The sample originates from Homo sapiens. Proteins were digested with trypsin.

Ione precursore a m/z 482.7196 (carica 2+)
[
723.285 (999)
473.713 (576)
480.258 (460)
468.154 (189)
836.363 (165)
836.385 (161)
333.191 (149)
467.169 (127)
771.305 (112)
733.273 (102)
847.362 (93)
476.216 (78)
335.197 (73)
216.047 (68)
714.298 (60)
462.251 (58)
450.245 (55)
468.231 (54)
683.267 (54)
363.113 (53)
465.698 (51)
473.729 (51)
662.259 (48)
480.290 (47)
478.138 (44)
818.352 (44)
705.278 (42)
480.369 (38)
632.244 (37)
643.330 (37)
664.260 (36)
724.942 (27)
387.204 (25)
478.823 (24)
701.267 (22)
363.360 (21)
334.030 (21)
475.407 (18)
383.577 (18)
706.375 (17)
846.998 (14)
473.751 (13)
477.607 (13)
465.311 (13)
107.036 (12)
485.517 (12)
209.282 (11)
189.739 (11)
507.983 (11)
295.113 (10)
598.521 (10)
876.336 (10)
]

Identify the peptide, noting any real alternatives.
#1 QLY[Phospho]FSAR 0.98

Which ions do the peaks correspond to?
333.191 → y3
480.258 → y4
723.285 → y5
836.363 → y6
632.244 → b4
462.251 → y4-H2O
705.278 → y5-H2O
818.352 → y6-H2O
467.169 → b3-H2O
468.154 → b3-NH3
701.267 → b5-H2O
473.713 → parent-H2O^2+
478.138 → int(Y[Phospho]FS)

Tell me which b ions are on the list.
b4.